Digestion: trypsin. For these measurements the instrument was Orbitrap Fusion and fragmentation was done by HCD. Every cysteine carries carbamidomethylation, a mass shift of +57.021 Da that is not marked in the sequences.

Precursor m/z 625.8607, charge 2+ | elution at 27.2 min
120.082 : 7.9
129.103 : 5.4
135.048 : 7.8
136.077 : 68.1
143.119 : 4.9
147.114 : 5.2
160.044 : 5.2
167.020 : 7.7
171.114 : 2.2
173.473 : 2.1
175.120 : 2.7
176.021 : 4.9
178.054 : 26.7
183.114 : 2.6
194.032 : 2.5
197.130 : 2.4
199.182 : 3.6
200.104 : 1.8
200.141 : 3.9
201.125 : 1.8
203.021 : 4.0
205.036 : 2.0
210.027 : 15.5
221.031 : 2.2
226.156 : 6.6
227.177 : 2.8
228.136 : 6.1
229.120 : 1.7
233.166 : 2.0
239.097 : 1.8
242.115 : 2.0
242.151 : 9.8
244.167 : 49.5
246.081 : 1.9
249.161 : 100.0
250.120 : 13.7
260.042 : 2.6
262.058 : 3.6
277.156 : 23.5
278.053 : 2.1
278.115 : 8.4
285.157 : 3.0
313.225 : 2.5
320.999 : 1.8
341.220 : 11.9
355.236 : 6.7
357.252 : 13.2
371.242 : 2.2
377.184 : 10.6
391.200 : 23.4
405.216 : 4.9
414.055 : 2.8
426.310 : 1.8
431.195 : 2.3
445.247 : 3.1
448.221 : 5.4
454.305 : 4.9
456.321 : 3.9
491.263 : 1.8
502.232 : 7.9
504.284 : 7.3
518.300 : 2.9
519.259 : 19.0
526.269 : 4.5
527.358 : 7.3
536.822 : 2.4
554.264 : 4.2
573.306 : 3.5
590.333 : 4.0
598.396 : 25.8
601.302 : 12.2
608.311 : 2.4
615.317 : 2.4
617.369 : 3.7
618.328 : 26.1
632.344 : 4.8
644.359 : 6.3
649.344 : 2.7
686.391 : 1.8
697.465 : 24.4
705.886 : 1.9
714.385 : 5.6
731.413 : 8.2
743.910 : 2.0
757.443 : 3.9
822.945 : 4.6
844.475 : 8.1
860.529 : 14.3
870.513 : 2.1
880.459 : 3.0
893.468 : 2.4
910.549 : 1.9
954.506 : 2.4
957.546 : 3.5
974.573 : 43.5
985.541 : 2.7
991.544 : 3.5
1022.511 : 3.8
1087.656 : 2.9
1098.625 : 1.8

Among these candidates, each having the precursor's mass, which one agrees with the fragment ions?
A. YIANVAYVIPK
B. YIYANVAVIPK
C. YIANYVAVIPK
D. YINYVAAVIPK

D. Matched fragment ions of the b and y series: 8 for A, 8 for B, 8 for C and 13 for D.

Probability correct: 99%
Peaks accounted for: 147.114 is y(1) | 244.167 is y(2) | 357.252 is y(3) | 456.321 is y(4) | 527.358 is y(5) | 598.396 is y(6) | 697.465 is y(7) | 860.529 is y(8) | 974.573 is y(9) | 1087.656 is y(10) | 277.156 is b(2) | 391.200 is b(3) | 554.264 is b(4) | 129.103 is y(1)-H2O | 226.156 is y(2)-H2O | 957.546 is y(9)-NH3 | 249.161 is a(2) | 526.269 is a(4) | 143.119 is VA-CO internal | 171.114 is VA internal | 200.141 is IN-CO internal | 228.136 is IN internal | 242.151 is VAA internal | 250.120 is NY-CO internal | 278.115 is NY internal | 341.220 is VAAV internal | 355.236 is AAVI internal | 377.184 is NYV internal | 405.216 is YVAA internal | 448.221 is NYVA internal | 136.077 is immonium Y